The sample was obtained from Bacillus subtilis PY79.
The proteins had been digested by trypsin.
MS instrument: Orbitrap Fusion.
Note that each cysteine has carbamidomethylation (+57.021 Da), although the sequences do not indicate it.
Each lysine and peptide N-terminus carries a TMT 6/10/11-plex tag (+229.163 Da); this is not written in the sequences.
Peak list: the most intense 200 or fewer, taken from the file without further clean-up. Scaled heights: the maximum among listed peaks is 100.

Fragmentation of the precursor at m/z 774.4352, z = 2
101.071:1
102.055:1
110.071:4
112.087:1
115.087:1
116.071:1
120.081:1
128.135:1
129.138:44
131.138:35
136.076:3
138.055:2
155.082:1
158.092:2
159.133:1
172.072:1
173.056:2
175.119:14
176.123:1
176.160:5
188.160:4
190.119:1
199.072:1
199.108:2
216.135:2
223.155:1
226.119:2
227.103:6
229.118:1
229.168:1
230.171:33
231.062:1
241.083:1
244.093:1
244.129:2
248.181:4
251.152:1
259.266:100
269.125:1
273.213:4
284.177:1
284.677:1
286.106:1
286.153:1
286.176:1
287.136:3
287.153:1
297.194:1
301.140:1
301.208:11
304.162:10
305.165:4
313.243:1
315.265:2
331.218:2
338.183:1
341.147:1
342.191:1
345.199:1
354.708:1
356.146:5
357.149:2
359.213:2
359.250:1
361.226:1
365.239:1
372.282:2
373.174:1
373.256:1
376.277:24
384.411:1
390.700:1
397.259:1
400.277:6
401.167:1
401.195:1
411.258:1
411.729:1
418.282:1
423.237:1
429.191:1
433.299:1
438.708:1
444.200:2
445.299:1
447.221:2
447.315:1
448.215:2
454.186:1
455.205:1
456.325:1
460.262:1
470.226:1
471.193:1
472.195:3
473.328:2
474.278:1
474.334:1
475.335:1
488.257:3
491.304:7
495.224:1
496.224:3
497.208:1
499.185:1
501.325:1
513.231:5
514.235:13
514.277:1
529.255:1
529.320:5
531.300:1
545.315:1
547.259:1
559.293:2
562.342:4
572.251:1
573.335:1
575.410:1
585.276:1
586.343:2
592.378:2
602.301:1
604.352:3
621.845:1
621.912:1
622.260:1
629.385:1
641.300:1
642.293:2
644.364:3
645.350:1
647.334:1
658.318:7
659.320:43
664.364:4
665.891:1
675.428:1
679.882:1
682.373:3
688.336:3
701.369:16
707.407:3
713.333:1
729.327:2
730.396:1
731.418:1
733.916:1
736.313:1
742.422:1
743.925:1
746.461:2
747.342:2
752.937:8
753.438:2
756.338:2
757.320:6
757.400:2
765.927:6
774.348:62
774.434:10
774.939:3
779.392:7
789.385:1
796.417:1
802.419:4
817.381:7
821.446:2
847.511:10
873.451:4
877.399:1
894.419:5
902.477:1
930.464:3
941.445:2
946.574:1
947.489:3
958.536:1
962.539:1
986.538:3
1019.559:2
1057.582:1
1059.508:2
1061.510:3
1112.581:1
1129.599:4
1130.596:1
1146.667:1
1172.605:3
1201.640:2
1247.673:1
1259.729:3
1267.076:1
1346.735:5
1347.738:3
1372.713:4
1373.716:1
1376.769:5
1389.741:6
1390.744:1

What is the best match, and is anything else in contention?
AVEGN[+0.9840]TALAN[+0.9840]K
Confidence: confident, 99%
Could also be: none

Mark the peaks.
* 102.055 = imm(E)
* 128.135 = reporter ion
* 129.138 = reporter ion
* 131.138 = reporter ion
* 230.171 = cleaved tag
* 273.213 = a1
* 286.176 = TAL internal
* 301.208 = b1
* 359.250 = y1-NH3
* 372.282 = a2
* 376.277 = y1
* 400.277 = b2
* 401.167 = VEGN[+0.9840] internal
* 474.278 = y2-NH3
* 491.304 = y2
* 501.325 = a3
* 529.320 = b3
* 545.315 = y3-NH3
* 562.342 = y3
* 586.343 = b4
* 675.428 = y4
* 701.369 = b5
* 746.461 = y5
* 765.927 = precursor-NH3++
* 802.419 = b6
* 847.511 = y6
* 873.451 = b7
* 962.539 = y7
* 986.538 = b8
* 1019.559 = y8
* 1057.582 = b9
* 1172.605 = b10
* 1247.673 = y10

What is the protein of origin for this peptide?
Superoxide dismutase [Mn] (sodA, P54375), residues 42 to 52.

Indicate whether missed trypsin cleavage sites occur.
None present.

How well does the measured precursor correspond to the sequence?
Against the calculated m/z of 774.4377, the error is -3.2 ppm.

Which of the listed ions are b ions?
b1, b2, b3, b4, b5, b6, b7, b8, b9 and b10.